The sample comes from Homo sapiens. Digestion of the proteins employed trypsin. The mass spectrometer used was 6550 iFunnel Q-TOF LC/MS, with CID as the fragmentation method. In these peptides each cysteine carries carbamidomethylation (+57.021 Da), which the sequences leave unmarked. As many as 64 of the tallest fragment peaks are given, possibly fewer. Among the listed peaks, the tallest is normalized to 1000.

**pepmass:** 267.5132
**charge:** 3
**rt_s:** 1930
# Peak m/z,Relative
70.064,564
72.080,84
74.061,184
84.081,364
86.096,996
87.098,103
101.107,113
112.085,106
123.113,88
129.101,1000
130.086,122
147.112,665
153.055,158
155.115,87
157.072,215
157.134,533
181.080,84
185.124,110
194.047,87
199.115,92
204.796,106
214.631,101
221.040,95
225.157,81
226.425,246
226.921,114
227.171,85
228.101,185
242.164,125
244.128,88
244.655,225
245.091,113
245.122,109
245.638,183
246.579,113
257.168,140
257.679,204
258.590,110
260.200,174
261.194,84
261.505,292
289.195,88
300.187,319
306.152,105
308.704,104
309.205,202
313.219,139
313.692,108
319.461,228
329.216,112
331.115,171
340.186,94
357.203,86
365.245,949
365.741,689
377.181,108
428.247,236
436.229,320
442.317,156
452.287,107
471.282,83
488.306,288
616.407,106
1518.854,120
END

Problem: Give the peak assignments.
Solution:
74.06	y1²⁺
84.08	imm(K-NH3)
86.10	imm(L/I)
87.10	imm(L/I) M+1
101.11	imm(K)
129.10	y1-H2O
130.09	y1-NH3
147.11	y1
157.13	a2
214.63	b4²⁺
244.13	internal KD
244.66	y4²⁺
260.20	y2
261.51	p-H2O³⁺
300.19	y5-NH3²⁺
308.70	y5²⁺
313.22	b3
365.25	y6²⁺
428.25	b4
471.28	y4-NH3
488.31	y4
616.41	y5

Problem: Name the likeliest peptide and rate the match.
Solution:
- ALKDLLK 0.99

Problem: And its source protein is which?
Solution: Prostaglandin reductase 1 (PTGR1, Q14914), residues 283 to 289; the same sequence is also encoded elsewhere (other genes: 1).